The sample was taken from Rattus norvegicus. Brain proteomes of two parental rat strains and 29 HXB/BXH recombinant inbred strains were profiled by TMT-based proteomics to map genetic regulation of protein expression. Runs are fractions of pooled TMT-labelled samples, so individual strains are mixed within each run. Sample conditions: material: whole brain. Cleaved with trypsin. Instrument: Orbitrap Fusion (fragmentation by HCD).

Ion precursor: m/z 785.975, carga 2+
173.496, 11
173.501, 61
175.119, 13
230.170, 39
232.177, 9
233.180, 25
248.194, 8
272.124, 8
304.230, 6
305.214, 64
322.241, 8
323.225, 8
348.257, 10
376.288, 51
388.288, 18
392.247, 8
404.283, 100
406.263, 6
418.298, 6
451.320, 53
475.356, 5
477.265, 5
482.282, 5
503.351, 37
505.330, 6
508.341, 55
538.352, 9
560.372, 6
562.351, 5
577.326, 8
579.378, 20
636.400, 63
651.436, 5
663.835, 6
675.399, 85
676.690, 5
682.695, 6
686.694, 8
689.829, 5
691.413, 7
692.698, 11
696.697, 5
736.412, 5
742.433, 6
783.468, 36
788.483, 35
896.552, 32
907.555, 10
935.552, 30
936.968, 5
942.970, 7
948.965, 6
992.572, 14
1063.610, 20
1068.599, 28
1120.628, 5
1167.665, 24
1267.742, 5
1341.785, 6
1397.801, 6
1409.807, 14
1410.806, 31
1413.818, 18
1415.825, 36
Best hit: [+304.2071]-VVGDLFGAGK[+304.2071]
Est. probability: 0.99
Modifications: a TMTpro tag on the N-terminus and a TMTpro tag on K10 | Formula: C60[13C]14H121N13[15N]4O19 | Share of listed intensity explained: 63% | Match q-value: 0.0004 | From protein: Methionine synthase (Mtr, Q9Z2Q4) | Species: Rattus norvegicus | Observed mass: 1569.935 Da | Residues whose order the peaks leave open: none
Peak annotations:
* 272.124 = internal VGD
* 305.214 = whole tag
* 376.288 = a1
* 404.283 = b1
* 451.320 = y1
* 475.356 = a2
* 503.351 = b2
* 508.341 = y2
* 560.372 = b3
* 562.351 = y3-NH3
* 579.378 = y3
* 636.400 = y4
* 675.399 = b4
* 783.468 = y5
* 788.483 = b5
* 896.552 = y6
* 907.555 = a6
* 935.552 = b6
* 992.572 = b7
* 1063.610 = b8
* 1068.599 = y8
* 1120.628 = b9
* 1167.665 = y9